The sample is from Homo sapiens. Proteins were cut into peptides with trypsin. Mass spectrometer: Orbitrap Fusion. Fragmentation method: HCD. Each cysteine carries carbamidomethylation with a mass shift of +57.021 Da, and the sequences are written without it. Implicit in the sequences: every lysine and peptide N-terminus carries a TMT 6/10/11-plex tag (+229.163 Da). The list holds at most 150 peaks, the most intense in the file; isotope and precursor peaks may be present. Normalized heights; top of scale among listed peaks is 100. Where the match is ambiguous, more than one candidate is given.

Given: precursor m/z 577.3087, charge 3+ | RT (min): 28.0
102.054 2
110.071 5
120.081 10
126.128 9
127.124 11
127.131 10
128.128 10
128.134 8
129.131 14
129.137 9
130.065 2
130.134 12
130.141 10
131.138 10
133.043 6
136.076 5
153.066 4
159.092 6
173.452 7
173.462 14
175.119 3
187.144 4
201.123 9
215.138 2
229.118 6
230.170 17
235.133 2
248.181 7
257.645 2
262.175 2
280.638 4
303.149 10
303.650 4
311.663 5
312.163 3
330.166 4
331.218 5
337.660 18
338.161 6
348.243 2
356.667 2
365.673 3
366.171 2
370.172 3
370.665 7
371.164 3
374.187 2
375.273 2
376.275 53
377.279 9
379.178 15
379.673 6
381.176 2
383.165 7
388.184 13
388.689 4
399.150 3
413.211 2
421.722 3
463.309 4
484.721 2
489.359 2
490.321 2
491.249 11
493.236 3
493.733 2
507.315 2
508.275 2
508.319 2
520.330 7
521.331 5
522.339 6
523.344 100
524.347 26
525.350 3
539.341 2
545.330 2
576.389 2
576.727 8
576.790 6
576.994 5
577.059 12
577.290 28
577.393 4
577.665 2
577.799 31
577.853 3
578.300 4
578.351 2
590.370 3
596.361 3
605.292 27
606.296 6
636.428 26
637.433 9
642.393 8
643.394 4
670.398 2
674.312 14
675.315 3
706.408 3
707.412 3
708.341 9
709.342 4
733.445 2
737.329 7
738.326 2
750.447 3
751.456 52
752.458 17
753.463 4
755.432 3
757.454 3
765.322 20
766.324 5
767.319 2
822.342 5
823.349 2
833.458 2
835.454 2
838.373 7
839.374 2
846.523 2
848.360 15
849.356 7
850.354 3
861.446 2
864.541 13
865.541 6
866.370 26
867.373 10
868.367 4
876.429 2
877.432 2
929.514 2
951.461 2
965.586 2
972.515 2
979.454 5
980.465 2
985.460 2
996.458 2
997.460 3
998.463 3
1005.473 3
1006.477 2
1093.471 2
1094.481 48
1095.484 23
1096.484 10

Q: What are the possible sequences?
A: TCNCTLDIFK, very high

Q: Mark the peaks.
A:
376.28,y1+
523.34,y2+
262.18,y2++
636.43,y3+
751.46,y4+
864.54,y5+
965.59,y6+
331.22,b1+
491.25,b2+
605.29,b3+
765.32,b4+
866.37,b5+
979.45,b6+
1094.48,b7+
733.45,y4-H2O+
846.52,y5-H2O+
848.36,b5-H2O+
737.33,a4+
838.37,a5+
951.46,a6+
187.14,int(TL-CO)
201.12,int(LD-CO)
215.14,int(TL)
229.12,int(LD)
330.17,int(TLD)
120.08,imm F
133.04,imm C(cam)
230.17,tag ion
126.13,tag reporter
127.12,tag reporter
127.13,tag reporter
128.13,tag reporter
128.13,tag reporter
129.13,tag reporter
129.14,tag reporter
130.13,tag reporter
130.14,tag reporter
131.14,tag reporter
377.28,y1+ isotope
524.35,y2+ isotope
525.35,y2+ 2nd isotope
606.30,b3+ isotope
637.43,y3+ isotope
752.46,y4+ isotope
753.46,y4+ 2nd isotope
766.32,b4+ isotope
839.37,a5+ isotope
849.36,b5-H2O+ isotope
850.35,b5-H2O+ 2nd isotope
865.54,y5+ isotope
867.37,b5+ isotope
980.47,b6+ isotope
1095.48,b7+ isotope
1096.48,b7+ 2nd isotope

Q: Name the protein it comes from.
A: Brefeldin A-inhibited guanine nucleotide-exchange protein 1 (ARFGEF1, Q9Y6D6), residues 1523 to 1532.

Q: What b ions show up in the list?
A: b1, b2, b3, b4, b5, b6 and b7.

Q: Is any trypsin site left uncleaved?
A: No missed cleavages.

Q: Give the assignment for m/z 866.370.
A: m/z: 866.370 | Ion: b5+ | Description: the first 5 residues (TCNCT), charge 1+